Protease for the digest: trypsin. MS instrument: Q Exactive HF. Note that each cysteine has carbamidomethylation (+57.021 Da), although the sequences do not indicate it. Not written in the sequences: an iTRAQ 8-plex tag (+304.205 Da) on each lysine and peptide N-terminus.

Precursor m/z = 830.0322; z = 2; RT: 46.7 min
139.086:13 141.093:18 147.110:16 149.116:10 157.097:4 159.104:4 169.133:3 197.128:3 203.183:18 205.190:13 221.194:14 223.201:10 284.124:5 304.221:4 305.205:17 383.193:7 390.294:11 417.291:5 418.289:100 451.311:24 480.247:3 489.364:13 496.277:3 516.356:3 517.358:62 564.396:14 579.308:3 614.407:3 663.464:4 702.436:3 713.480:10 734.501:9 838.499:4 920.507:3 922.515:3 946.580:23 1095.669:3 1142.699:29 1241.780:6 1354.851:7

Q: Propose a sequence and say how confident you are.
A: LVPVPDAVLK
Estimated probability: 0.99
Runners-up: nothing close

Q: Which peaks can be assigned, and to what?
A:
y1 +K: 451.311
y2 +L: 564.396
y3 +V: 663.464
y4 +A: 734.501
y6 +PD: 946.580
y8 +PV: 1142.699
y9 +V: 1241.780
b1 +L: 418.289
b2 +V: 517.358
b3 +P: 614.407
b4 +V: 713.480
b8: 1095.669
a1: 390.294
a2: 489.364
internal-VP-CO: 169.133
internal-VP: 197.128
internal-PDA: 284.124
internal-PVPDAV: 579.308